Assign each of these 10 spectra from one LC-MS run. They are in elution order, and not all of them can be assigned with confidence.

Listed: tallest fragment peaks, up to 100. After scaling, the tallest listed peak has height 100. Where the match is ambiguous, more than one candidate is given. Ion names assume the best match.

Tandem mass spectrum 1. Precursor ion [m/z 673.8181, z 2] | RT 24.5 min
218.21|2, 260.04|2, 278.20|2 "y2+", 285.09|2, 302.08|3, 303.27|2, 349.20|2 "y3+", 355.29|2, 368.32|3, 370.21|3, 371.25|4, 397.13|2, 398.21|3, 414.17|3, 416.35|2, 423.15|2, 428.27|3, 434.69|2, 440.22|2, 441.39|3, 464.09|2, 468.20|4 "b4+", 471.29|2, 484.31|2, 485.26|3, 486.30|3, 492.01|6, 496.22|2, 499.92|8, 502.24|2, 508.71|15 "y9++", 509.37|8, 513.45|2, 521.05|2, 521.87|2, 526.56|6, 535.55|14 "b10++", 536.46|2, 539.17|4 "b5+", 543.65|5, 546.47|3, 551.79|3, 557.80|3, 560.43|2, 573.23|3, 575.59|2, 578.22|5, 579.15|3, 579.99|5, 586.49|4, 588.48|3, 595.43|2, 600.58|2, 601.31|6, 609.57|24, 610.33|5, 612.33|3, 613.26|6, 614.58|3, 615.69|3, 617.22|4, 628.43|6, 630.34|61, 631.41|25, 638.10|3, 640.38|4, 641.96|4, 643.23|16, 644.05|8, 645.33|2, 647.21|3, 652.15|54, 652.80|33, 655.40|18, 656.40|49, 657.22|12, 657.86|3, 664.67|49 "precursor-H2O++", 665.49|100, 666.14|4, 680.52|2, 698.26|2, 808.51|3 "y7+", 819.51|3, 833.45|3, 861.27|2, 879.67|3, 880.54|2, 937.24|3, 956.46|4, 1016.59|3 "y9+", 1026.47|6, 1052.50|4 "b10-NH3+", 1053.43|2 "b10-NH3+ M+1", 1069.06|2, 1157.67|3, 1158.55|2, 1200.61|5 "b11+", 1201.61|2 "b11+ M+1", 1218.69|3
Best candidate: (carb)-ASEHAARMTAMK
Match confidence: likely, 70%

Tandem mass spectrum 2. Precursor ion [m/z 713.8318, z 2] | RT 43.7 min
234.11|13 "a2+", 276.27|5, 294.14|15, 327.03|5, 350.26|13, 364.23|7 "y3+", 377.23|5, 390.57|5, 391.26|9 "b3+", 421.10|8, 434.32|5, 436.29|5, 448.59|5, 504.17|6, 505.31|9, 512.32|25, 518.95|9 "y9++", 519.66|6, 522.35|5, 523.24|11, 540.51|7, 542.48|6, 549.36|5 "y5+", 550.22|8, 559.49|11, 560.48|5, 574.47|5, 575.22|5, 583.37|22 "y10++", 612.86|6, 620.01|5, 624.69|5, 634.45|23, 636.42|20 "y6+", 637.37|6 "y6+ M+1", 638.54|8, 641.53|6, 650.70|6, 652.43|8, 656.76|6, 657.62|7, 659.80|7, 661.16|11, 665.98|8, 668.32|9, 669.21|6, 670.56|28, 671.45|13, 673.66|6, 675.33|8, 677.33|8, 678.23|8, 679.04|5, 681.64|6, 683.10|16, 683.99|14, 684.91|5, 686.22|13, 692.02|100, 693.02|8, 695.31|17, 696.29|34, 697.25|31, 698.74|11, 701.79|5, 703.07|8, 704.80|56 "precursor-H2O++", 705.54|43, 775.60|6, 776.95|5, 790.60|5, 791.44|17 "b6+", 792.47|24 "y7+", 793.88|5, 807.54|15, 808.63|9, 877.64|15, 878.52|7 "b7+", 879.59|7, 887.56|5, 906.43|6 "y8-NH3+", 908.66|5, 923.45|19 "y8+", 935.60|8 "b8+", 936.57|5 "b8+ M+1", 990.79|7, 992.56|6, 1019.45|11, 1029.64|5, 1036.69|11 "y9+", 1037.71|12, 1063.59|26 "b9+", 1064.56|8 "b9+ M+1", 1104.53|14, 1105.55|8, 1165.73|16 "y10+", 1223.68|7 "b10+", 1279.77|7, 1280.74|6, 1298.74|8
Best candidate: (cam)-GFELMRSGQC(cam)GK
Match confidence: likely, 70%

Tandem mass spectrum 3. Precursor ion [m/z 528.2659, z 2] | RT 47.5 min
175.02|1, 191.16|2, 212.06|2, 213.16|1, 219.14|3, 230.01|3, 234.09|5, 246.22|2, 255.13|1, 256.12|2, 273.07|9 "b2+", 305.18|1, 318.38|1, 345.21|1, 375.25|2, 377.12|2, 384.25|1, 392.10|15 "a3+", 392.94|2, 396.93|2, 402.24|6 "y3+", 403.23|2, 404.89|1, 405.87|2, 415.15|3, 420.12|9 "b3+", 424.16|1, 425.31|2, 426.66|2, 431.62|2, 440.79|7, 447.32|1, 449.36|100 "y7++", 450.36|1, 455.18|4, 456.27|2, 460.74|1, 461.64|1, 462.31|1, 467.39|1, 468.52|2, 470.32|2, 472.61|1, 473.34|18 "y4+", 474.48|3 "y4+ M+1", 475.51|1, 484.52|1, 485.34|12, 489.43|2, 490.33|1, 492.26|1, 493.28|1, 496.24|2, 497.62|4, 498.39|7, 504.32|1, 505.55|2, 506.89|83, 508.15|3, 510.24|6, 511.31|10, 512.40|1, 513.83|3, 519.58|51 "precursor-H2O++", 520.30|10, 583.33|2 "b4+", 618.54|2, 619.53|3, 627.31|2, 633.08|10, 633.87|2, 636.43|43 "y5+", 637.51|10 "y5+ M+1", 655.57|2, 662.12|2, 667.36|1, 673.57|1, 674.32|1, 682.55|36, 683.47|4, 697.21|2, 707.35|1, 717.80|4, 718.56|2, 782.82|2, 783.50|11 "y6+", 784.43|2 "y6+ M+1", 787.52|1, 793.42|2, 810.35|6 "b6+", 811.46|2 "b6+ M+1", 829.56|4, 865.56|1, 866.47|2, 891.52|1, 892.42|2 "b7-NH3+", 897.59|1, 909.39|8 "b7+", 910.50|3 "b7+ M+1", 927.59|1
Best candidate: (carb)-DNFYARVK
Match confidence: probable, 85%
Formula: C47H70N14O14
Calculated monoisotopic mass: 1054.5196 Da
Bond coverage: 7 of 7

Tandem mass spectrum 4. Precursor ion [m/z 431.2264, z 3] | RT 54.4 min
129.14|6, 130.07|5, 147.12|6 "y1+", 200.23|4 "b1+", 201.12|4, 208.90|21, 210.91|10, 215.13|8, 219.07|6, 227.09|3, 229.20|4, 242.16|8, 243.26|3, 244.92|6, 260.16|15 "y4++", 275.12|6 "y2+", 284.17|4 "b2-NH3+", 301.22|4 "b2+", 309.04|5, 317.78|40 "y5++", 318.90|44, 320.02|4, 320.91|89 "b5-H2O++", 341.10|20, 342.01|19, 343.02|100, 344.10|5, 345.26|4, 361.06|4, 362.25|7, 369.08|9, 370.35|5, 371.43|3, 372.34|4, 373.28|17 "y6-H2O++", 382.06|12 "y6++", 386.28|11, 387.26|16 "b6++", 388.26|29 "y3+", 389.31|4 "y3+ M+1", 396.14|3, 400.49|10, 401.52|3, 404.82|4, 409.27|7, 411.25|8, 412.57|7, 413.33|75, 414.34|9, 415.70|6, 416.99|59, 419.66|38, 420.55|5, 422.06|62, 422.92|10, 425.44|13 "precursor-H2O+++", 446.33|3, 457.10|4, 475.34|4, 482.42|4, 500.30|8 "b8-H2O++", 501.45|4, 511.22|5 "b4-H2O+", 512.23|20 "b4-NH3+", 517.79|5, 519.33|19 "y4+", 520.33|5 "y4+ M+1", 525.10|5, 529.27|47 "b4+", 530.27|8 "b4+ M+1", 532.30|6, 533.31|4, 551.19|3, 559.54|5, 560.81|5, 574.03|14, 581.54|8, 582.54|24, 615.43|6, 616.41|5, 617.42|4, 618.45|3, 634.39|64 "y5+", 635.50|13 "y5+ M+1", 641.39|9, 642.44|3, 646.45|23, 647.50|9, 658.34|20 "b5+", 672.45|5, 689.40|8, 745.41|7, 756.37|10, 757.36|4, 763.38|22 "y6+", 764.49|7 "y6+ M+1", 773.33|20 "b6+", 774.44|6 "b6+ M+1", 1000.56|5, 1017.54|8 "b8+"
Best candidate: (carb)-RTEVEDMLKK
Match confidence: probable, 85%
Formula: C53H94N16O19S
Calculated monoisotopic mass: 1290.6602 Da
Bond coverage: 8 of 9

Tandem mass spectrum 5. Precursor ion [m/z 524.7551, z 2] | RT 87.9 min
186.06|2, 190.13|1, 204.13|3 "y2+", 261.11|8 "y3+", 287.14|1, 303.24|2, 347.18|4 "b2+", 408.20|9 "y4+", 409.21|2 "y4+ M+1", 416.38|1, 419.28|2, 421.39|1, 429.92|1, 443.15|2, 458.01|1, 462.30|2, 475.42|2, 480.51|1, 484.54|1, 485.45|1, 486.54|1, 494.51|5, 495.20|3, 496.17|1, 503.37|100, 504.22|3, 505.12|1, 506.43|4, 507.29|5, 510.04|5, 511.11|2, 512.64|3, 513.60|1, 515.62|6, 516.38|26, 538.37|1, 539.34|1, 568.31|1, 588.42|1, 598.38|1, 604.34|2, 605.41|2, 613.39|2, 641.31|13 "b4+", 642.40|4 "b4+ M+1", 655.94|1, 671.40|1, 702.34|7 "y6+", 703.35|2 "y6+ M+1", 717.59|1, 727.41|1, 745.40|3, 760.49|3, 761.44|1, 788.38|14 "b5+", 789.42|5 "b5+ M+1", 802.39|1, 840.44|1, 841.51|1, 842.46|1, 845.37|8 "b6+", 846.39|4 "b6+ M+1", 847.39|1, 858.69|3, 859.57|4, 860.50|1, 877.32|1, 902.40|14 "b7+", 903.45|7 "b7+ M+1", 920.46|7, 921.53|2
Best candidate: (carb)-FRYMFGGK
Match confidence: likely, 80%

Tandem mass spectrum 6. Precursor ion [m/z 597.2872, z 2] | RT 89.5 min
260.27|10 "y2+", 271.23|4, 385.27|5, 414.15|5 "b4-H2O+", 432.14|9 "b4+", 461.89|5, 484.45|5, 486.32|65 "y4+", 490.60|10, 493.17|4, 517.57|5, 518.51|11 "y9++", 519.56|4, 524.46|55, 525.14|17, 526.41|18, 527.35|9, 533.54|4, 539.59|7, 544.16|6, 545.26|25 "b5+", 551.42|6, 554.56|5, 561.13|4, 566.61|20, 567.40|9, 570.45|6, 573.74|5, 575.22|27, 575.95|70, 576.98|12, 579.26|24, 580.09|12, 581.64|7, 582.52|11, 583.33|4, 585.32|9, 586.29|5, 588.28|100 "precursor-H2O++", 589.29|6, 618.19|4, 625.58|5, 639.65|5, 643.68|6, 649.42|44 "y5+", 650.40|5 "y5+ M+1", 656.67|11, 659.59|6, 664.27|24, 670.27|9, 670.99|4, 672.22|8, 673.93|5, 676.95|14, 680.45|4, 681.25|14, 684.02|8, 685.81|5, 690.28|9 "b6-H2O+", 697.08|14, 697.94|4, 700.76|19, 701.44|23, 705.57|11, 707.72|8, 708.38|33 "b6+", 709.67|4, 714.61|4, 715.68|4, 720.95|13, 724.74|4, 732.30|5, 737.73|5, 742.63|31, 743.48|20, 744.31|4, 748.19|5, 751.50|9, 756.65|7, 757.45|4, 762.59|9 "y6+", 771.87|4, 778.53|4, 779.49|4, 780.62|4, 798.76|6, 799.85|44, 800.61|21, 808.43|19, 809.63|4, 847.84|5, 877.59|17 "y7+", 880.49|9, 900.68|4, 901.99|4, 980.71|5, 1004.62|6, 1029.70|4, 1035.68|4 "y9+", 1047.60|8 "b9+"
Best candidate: (carb)-DGTDLYPEIK
Match confidence: possible, 55%

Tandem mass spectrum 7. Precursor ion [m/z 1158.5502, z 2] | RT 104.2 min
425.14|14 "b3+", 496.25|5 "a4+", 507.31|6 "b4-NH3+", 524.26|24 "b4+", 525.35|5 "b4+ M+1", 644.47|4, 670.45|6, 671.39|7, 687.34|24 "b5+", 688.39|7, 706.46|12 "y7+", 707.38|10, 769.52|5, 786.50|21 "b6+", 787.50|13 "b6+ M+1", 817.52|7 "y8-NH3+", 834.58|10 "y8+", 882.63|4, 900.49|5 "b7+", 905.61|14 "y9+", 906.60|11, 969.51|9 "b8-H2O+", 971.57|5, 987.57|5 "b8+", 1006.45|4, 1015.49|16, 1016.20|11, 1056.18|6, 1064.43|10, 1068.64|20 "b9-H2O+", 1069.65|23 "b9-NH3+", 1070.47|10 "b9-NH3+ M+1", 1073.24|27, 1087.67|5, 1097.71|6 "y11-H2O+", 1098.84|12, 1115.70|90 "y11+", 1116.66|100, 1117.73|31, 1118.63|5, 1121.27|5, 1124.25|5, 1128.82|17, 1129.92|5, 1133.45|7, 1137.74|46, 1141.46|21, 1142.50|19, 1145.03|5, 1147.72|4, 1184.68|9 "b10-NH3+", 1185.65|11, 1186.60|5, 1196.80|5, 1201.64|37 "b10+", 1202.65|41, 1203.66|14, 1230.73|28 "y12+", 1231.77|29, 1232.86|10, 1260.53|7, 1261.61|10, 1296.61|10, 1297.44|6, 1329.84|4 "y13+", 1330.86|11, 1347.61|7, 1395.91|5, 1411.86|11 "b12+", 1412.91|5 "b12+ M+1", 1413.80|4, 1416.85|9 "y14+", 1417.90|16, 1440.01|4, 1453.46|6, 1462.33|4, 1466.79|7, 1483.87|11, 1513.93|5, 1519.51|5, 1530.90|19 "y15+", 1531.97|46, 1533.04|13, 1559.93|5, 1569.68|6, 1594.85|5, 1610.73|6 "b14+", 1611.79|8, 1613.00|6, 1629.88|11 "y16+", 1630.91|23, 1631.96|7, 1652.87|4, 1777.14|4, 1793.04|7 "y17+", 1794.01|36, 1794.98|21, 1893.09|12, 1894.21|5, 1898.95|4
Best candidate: (carb)-EDHVYVNSVDPLAQGGTAWSK
Match confidence: probable, 85%
Formula: C101H150N28O35
Calculated monoisotopic mass: 2315.0818 Da
Bond coverage: 11 of 20

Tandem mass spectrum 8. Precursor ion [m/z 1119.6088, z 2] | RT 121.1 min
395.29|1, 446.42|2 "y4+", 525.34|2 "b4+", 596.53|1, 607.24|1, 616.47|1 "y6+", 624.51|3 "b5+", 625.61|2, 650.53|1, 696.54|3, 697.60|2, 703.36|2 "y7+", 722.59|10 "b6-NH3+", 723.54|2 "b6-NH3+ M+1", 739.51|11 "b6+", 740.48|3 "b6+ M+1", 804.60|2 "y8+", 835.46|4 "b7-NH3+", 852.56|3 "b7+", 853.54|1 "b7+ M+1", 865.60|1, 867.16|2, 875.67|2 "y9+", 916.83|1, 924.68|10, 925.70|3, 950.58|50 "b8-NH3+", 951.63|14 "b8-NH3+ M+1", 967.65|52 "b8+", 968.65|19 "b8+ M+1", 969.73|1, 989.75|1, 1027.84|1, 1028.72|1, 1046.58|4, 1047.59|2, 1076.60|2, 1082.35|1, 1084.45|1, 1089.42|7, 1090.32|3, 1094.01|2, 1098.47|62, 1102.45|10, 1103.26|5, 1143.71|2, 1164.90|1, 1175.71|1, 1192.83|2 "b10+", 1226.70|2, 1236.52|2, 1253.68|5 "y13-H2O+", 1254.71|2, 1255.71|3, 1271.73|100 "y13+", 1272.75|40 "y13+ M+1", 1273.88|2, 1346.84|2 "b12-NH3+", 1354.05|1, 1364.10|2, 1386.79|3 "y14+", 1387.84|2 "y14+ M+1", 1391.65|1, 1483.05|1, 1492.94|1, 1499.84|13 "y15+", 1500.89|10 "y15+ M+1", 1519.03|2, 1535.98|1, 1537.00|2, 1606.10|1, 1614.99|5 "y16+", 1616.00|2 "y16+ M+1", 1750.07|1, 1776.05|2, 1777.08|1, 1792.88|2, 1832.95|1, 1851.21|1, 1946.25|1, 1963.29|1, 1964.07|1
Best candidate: (carb)-RVLLVDIDPQGNATSGLGIEK
Match confidence: likely, 75%

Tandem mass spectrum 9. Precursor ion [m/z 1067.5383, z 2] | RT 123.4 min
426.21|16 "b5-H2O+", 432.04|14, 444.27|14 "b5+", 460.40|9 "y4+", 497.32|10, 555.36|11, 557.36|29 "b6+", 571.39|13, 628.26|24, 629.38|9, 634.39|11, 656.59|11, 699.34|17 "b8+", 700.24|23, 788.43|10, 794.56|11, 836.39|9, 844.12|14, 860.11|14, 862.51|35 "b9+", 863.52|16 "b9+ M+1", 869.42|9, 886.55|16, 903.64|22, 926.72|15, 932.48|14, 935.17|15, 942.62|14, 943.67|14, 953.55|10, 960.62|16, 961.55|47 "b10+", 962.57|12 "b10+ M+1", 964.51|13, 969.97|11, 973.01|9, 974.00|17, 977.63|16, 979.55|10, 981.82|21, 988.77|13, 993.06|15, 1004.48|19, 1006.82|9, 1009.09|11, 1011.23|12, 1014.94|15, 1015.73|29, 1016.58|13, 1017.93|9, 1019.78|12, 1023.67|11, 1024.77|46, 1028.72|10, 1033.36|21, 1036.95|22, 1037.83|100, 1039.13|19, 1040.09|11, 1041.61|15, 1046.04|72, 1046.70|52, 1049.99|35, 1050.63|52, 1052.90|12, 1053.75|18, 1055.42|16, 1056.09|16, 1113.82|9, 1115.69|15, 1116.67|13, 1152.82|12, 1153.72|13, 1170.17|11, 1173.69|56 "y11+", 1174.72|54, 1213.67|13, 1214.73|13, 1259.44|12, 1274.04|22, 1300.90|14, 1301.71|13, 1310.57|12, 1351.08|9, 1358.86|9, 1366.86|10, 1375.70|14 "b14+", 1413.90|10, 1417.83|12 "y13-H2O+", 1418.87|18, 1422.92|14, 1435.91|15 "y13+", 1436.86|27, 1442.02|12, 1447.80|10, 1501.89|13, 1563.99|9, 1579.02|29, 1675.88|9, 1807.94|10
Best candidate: (carb)-GGNTAIAAYVTPESADIEALK
Match confidence: probable, 90%
Formula: C92H148N24O34
Calculated monoisotopic mass: 2133.0590 Da
Bond coverage: 7 of 20

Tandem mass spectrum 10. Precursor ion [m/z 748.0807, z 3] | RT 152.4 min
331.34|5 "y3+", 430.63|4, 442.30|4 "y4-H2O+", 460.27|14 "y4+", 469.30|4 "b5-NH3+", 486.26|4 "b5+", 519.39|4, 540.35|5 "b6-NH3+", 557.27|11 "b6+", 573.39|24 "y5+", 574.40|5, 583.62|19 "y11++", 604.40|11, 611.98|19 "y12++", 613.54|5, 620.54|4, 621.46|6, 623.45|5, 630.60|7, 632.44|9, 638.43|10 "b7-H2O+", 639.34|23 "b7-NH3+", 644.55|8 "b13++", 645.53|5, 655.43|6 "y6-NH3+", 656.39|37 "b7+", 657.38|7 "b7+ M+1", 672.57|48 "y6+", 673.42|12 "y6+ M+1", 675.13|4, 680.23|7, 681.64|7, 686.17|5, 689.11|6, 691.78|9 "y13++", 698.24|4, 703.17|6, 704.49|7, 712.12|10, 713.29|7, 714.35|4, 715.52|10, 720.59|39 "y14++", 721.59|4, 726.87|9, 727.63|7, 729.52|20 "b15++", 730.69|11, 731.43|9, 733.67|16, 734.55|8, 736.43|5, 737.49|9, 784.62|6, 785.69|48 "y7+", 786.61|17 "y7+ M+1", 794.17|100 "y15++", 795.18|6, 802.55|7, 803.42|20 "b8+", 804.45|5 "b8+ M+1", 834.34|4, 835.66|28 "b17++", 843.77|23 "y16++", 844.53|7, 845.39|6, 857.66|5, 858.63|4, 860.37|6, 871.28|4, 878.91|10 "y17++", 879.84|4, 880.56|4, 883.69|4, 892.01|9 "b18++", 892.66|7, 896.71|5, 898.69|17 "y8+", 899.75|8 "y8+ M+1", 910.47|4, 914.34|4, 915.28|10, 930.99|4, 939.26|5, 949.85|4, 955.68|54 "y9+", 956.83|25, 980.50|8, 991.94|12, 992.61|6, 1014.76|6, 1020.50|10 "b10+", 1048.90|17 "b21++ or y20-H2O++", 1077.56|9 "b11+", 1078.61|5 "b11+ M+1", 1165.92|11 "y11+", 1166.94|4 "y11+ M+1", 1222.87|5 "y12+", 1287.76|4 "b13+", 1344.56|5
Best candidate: AGDK(carb)AAVFGC(cam)GPIGLLVIEALK
Match confidence: likely, 70%
Lower-ranked matches: (carb)-AGDKAAVFGC(cam)GPIGLLVIEALK - unlikely, 15%
The fragments leave the site open.

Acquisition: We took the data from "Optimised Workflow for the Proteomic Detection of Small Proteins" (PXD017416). The biological source of the sample is Bacillus subtilis subsp. subtilis str. 168. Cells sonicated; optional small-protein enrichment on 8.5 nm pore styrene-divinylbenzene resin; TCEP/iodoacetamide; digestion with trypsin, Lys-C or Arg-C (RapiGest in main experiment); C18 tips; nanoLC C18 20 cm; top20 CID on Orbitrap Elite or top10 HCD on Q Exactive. The sample: strain: 168 trp+; material: cells; extract: Lys-C digest; method: LTQ Orbitrap Elite, CID. Digestion enzyme: trypsin. Fragmented by CID. Fragment masses are of low resolution, good to about 0.5 m/z.